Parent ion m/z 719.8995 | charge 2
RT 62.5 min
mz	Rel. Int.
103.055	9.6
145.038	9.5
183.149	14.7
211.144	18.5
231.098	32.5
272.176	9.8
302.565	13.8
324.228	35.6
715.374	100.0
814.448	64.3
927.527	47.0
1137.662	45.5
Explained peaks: 183.149 int PL-CO | 211.144 int PL | 231.098 b2 | 324.228 int PLI | 715.374 y7 | 814.448 y8 | 927.527 y9 | 1137.662 y11
Assignment: TEAPLIVPSTTGPR
Chance of being right: 0.90
Alternatives: none
Modifications: none
Formula: C63H107N17O21
Precursor error: +1.2 ppm
Matched intensity: 89%
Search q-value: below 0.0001
Observed mass: 1437.784 Da

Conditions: This sample is of Microbacterium sp. origin. Conditions of this sample: strain: Viu2A. For digestion, trypsin was used. Analysis was carried out on Q Exactive HF.